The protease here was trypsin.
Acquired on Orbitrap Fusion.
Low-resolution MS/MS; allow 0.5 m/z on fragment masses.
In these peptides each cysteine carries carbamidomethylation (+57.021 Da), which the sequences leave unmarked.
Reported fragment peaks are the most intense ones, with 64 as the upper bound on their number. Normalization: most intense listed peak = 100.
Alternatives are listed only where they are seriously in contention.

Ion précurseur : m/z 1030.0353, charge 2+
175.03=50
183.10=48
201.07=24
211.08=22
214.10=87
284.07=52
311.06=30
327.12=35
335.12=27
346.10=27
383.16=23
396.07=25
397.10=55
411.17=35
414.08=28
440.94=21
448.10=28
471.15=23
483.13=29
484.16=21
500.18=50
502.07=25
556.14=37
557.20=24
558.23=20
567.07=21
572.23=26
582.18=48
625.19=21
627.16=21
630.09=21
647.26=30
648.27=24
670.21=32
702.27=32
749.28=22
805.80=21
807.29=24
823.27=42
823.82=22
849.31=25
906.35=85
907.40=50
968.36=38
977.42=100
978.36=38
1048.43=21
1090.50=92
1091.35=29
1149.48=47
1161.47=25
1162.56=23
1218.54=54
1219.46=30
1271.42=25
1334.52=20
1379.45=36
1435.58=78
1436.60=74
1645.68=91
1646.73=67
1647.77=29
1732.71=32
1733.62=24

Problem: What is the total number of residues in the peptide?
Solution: Length: 20 residues.

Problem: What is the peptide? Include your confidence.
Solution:
#1 VNISPLGCGALAGTTFPIDR: secure, 99%

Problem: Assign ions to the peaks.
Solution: y9 = 977.42; y10 = 1090.50; y16 = 1645.68; b2 = 214.10; y8 = 906.35; y14 = 1435.58; y14 M+1 = 1436.60; y16 M+1 = 1646.73; b4-NH3 = 397.10; y12 = 1218.54; y1 = 175.03; y4 = 500.18; y8 M+1 = 907.40; y9 M+1 = 978.36; b3 = 327.12; y17 = 1732.71; y5 = 647.26; y12 M+1 = 1219.46; y4-NH3 or a5 = 483.13; y10 M+1 = 1091.35; b4 = 414.08; y11-H2O 2+ = 572.23; y11 = 1161.47; b4-H2O = 396.07; y7 = 849.31; y17 M+1 = 1733.62; y11 M+1 = 1162.56; y16 2+ = 823.82

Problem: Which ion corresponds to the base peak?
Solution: Assignment for m/z 977.42: y9, i.e. the last 9 residues (AGTTFPIDR), charge 1+.